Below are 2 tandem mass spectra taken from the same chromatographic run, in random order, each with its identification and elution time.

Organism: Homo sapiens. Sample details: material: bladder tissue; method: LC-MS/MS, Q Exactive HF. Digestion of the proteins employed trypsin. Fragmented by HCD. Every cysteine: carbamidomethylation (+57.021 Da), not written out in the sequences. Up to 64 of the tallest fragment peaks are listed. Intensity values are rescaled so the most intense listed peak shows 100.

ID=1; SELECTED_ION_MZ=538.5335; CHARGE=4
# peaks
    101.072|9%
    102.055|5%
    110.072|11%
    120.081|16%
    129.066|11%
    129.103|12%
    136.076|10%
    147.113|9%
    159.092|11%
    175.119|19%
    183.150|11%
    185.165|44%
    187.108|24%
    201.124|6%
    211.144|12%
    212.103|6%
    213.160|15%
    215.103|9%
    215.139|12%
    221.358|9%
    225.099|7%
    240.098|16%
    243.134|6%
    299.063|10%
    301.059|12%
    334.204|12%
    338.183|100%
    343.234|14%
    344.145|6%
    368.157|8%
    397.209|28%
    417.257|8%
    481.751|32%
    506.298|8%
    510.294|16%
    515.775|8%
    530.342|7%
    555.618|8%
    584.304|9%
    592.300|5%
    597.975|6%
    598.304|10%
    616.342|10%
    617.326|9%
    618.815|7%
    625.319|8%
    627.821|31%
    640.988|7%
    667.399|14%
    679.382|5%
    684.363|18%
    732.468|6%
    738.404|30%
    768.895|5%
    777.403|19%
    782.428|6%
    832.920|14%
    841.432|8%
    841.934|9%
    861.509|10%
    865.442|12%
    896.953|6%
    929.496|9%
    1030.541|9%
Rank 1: VLEQQWISHTFDHINKR
Est. probability: 99%
Ion assignments:
| m/z | ion |
|---|---|
| 175.119 | y(1) |
| 417.257 | y(3) |
| 530.342 | y(4) |
| 667.399 | y(5) |
| 334.204 | y(5)++ |
| 782.428 | y(6) |
| 929.496 | y(7) |
| 1030.541 | y(8) |
| 515.775 | y(8)++ |
| 584.304 | y(9)++ |
| 627.821 | y(10)++ |
| 684.363 | y(11)++ |
| 777.403 | y(12)++ |
| 841.432 | y(13)++ |
| 213.160 | b(2) |
| 618.815 | y(10)-H2O++ |
| 768.895 | y(12)-NH3++ |
| 832.920 | y(13)-NH3++ |
| 896.953 | y(14)-NH3++ |
| 185.165 | a(2) |
| 338.183 | internal ISH |
| 101.072 | imm. Q |
| 102.055 | imm. E |
| 110.072 | imm. H |
| 120.081 | imm. F |
| 159.092 | imm. W |
| 841.934 | y(13)++ M+1 |
tR = 64.7 min

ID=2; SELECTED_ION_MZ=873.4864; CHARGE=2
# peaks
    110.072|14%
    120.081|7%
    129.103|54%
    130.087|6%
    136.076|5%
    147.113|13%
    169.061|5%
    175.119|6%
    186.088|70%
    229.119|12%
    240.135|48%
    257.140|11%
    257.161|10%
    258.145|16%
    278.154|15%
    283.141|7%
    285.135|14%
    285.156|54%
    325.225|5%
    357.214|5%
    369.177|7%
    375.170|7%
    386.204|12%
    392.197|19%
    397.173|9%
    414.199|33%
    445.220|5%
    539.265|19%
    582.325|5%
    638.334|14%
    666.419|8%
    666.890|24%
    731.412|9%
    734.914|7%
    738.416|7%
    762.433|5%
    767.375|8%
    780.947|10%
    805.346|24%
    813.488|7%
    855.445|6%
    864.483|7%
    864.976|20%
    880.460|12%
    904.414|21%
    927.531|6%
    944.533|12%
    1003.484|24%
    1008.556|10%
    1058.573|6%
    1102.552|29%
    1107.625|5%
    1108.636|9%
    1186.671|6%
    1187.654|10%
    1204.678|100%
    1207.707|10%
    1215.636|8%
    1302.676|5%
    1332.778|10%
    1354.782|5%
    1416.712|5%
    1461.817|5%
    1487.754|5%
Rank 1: ANVEKPVKLEVFNMK
Est. probability: 99%
Ion assignments:
| m/z | ion |
|---|---|
| 147.113 | y(1) |
| 278.154 | y(2) |
| 392.197 | y(3) |
| 539.265 | y(4) |
| 638.334 | y(5) |
| 767.375 | y(6) |
| 880.460 | y(7) |
| 1008.556 | y(8) |
| 1107.625 | y(9) |
| 1204.678 | y(10) |
| 1332.778 | y(11) |
| 666.890 | y(11)++ |
| 1461.817 | y(12) |
| 731.412 | y(12)++ |
| 780.947 | y(13)++ |
| 186.088 | b(2) |
| 285.156 | b(3) |
| 414.199 | b(4) |
| 738.416 | b(7) |
| 1108.636 | b(10) |
| 1207.707 | b(11) |
| 1354.782 | b(12) |
| 734.914 | b(13)++ |
| 129.103 | y(1)-H2O |
| 130.087 | y(1)-NH3 |
| 375.170 | y(3)-NH3 |
| 1186.671 | y(10)-H2O |
| 1187.654 | y(10)-NH3 |
| 169.061 | b(2)-NH3 |
| 397.173 | b(4)-NH3 |
| 257.161 | a(3) |
| 386.204 | a(4) |
| 864.483 | precursor-H2O++ |
| 864.976 | precursor-NH3++ |
| 229.119 | internal VE |
| 240.135 | internal EK-H2O |
| 258.145 | internal EK |
| 325.225 | internal KPV |
| 357.214 | internal VEK |
| 666.419 | internal PVKLEV |
| 120.081 | imm. F |
tR = 51.4 min